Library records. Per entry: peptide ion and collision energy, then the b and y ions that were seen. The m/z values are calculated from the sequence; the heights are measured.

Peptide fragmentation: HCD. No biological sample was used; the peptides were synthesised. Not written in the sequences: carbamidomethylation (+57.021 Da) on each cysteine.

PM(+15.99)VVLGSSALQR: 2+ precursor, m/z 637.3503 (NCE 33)
mz 175.119; rel 24; ann y1 / mz 245.095; rel 82; ann b2 / mz 303.178; rel 4; ann y2 / mz 344.164; rel 56; ann b3 / mz 416.262; rel 2; ann y3 / mz 443.232; rel 28; ann b4 / mz 487.299; rel 3; ann y4 / mz 556.316; rel 4; ann b5 / mz 574.331; rel 17; ann y5 / mz 661.363; rel 12; ann y6
mz 700.370; rel 2; ann b7 / mz 718.384; rel 90; ann y7 / mz 831.468; rel 100; ann y8 / mz 930.537; rel 79; ann y9 / mz 1029.605; rel 78; ann y10 / mz 1176.641; rel 6; ann y11

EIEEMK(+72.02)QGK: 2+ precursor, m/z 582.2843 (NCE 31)
mz 147.113; rel 68; ann y1 / mz 204.134; rel 73; ann y2 / mz 243.134; rel 42; ann b2 / mz 332.193; rel 86; ann y3 / mz 372.177; rel 11; ann b3 / mz 396.700; rel 2; ann y6 2+ / mz 461.221; rel 18; ann y7 2+ / mz 501.219; rel 10; ann b4 / mz 517.763; rel 1; ann y8 2+ / mz 532.309; rel 68; ann y4
mz 663.349; rel 75; ann y5 / mz 792.392; rel 62; ann y6 / mz 832.376; rel 2; ann b6 / mz 921.435; rel 100; ann y7 / mz 1034.519; rel 6; ann y8

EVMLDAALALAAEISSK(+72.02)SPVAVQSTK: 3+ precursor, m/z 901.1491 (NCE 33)
mz 147.113; rel 43; ann y1 / mz 229.118; rel 57; ann b2 / mz 335.193; rel 17; ann y3 / mz 360.159; rel 30; ann b3 / mz 415.243; rel 12; ann y8 2+ / mz 463.251; rel 34; ann y4 / mz 562.320; rel 21; ann y5 / mz 633.357; rel 34; ann y6 / mz 702.391; rel 85; ann y13 2+ / mz 730.344; rel 20; ann b7
mz 732.425; rel 13; ann y7 / mz 829.478; rel 93; ann y8 / mz 843.428; rel 13; ann b8 / mz 893.469; rel 8; ann b17 2+ / mz 914.465; rel 38; ann b9 / mz 916.510; rel 100; ann y9 / mz 1027.549; rel 20; ann b10 / mz 1098.586; rel 9; ann b11 / mz 1116.626; rel 24; ann y10 / mz 1171.644; rel 17; ann y23 2+
mz 1203.658; rel 39; ann y11 / mz 1290.690; rel 50; ann y12 / mz 1403.774; rel 11; ann y13 / mz 1532.817; rel 9; ann y14

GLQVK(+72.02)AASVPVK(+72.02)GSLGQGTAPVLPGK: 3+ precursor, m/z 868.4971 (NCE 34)
mz 147.113; rel 15; ann y1 / mz 171.113; rel 10; ann b2 / mz 204.134; rel 15; ann y2 / mz 299.171; rel 19; ann b3 / mz 301.187; rel 100; ann y3 / mz 398.240; rel 10; ann b4 / mz 414.271; rel 14; ann y4 / mz 598.356; rel 7; ann b5 / mz 610.392; rel 22; ann y6 / mz 669.393; rel 6; ann b6
mz 681.429; rel 4; ann y7 / mz 740.430; rel 6; ann b7 / mz 827.462; rel 2; ann b8 / mz 839.480; rel 16; ann y17 2+ / mz 839.499; rel 16; ann y9 / mz 926.531; rel 5; ann b9 / mz 1024.579; rel 15; ann y11 / mz 1281.716; rel 6; ann y14

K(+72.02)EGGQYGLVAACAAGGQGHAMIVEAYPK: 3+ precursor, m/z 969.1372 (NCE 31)
mz 147.113; rel 15; ann y1 / mz 244.166; rel 100; ann y2 / mz 330.166; rel 35; ann b2 / mz 387.187; rel 13; ann b3 / mz 407.229; rel 18; ann y3 / mz 444.209; rel 14; ann b4 / mz 478.266; rel 6; ann y4 / mz 502.756; rel 4; ann b9 2+ / mz 538.275; rel 3; ann b10 2+ / mz 572.267; rel 13; ann b5
mz 579.802; rel 2; ann y10 2+ / mz 607.309; rel 12; ann y5 / mz 608.313; rel 5; ann y11 2+ / mz 653.808; rel 1; ann b12 2+ / mz 700.853; rel 1; ann y13 2+ / mz 724.846; rel 3; ann b14 2+ / mz 729.364; rel 11; ann y14 2+ / mz 735.331; rel 7; ann b6 / mz 764.882; rel 9; ann y15 2+ / mz 781.867; rel 3; ann b16 2+
mz 792.352; rel 1; ann b7 / mz 800.401; rel 5; ann y16 2+ / mz 819.461; rel 3; ann y7 / mz 874.407; rel 1; ann b18 2+ / mz 905.436; rel 12; ann b8 / mz 915.935; rel 4; ann y18 2+ / mz 950.502; rel 10; ann y8 / mz 978.455; rel 1; ann b20 2+ / mz 1000.988; rel 3; ann y20 2+ / mz 1004.505; rel 4; ann b9
mz 1021.539; rel 1; ann y9 / mz 1057.530; rel 1; ann y21 2+ / mz 1075.542; rel 4; ann b10 / mz 1086.040; rel 2; ann y22 2+ / mz 1158.598; rel 3; ann y10 / mz 1215.619; rel 6; ann y11 / mz 1343.678; rel 1; ann y12 / mz 1353.144; rel 1; ann y27 2+ / mz 1400.699; rel 4; ann y13 / mz 1457.721; rel 6; ann y14
mz 1528.758; rel 4; ann y15 / mz 1599.795; rel 2; ann y16

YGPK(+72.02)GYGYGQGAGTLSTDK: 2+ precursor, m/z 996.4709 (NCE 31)
mz 147.113; rel 50; ann y1 / mz 221.092; rel 21; ann b2 / mz 262.140; rel 45; ann y2 / mz 318.145; rel 33; ann b3 / mz 363.187; rel 44; ann y3 / mz 450.219; rel 41; ann y4 / mz 518.261; rel 24; ann b4 / mz 563.304; rel 32; ann y5 / mz 575.282; rel 100; ann b5 / mz 664.351; rel 51; ann y6
mz 721.373; rel 10; ann y7 / mz 738.346; rel 24; ann b6 / mz 792.410; rel 8; ann y8 / mz 795.367; rel 19; ann b7 / mz 837.902; rel 15; ann y16 2+ / mz 849.431; rel 51; ann y9 / mz 886.429; rel 47; ann y17 2+ / mz 914.939; rel 11; ann y18 2+ / mz 923.418; rel 13; ann b18 2+ / mz 958.430; rel 21; ann b8
mz 977.490; rel 3; ann y10 / mz 1034.511; rel 77; ann y11 / mz 1197.575; rel 21; ann y12 / mz 1254.596; rel 58; ann y13 / mz 1417.659; rel 34; ann y14 / mz 1429.638; rel 2; ann b14 / mz 1474.681; rel 69; ann y15 / mz 1542.722; rel 10; ann b15

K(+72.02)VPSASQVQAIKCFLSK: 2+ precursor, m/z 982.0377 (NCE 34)
mz 147.113; rel 7; ann y1 / mz 300.192; rel 4; ann b2 / mz 347.229; rel 11; ann y3 / mz 397.245; rel 100; ann b3 / mz 484.277; rel 21; ann b4 / mz 494.297; rel 5; ann y4 / mz 555.314; rel 46; ann b5 / mz 642.346; rel 10; ann b6